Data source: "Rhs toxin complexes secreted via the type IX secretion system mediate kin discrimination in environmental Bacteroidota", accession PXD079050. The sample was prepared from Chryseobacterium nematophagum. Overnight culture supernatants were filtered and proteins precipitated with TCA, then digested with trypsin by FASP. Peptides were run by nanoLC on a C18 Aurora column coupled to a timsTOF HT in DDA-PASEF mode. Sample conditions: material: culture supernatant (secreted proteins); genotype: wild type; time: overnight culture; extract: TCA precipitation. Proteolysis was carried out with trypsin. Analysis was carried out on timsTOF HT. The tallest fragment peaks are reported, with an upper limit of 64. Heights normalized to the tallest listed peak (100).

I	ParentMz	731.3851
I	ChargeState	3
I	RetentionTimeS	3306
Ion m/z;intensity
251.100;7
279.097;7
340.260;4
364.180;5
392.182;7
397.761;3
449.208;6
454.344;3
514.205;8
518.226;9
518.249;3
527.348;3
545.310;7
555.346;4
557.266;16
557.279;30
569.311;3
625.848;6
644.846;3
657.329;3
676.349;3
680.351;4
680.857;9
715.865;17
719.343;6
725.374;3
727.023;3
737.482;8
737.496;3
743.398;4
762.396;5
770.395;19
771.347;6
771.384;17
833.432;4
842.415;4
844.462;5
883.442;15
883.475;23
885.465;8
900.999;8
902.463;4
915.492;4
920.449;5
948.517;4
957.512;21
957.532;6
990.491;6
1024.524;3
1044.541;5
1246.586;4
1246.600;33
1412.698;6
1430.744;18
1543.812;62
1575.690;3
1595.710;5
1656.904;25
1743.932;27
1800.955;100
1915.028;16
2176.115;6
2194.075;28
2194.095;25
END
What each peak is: 545.310 is y4, 844.462 is y7 +GNK, 915.492 is y8 +A, 1044.541 is y9 +E, 1246.600 is y11 +SD, 680.351 is y12^2+ +I, 1430.744 is y13 +A, 715.865 is y13^2+, 1543.812 is y14 +L, 1656.904 is y15 +I, 1743.932 is y16 +S, 1800.955 is y17 +G, 957.512 is y18^2+ +L, 279.097 is b2 +DY, 392.182 is b3 +L, 449.208 is b4 +G, 762.396 is b7 +SIL, 833.432 is b8 +A, 1412.698 is y13-18, 948.517 is y18-18^2+, 518.226 is b5-18, 251.100 is a2, 364.180 is a3, 725.374 is precursor-18^3+
What it could be:
- DYLGSILAISDEAGNKLEQR (0.99)
Intensity explained: 53%; Stretches of unproven order: D1-Y2, S10-D11, G14-K16, L17-R20